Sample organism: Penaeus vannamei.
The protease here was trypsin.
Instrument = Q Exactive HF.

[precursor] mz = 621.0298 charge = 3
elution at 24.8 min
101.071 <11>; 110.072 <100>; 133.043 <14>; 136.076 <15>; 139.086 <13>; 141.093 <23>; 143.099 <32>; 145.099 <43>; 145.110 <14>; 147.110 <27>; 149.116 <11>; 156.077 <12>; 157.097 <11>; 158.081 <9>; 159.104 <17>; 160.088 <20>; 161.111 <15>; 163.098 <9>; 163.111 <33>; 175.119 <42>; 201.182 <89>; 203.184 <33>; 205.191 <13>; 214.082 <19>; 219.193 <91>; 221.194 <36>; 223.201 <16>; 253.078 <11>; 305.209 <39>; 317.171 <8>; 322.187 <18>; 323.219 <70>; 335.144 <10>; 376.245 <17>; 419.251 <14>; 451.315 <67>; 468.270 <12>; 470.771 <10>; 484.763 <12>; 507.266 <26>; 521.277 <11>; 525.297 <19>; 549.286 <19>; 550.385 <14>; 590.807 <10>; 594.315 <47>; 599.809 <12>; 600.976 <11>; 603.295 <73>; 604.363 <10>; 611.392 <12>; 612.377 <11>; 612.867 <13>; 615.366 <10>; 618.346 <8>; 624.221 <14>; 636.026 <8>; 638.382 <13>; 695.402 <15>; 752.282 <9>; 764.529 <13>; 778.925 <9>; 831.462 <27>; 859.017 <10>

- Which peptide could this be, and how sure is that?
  {"(itraq8)-AGAGGVNHETLVK(itraq8)": "confident"}

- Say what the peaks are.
    110.07 imm H
  305.21 whole tag
  376.25 b1
  451.32 y1
  484.76 b8^2
  549.29 b9^2
  550.39 y2
  590.81 b10-H2O^2
  599.81 b10^2
  615.37 precursor-NH3^3
  618.35 b5
  764.53 y4
  831.46 b7

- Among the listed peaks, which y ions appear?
  y1, y2 and y4.

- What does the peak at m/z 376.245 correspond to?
  m/z 376.245 is labelled b1, which refers to the first residue (A), charge 1+.

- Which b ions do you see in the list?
  b1, b5, b7, b8, b9 and b10.

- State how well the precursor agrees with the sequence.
  Referenced to the computed m/z of 621.0299, the error is -0.2 ppm.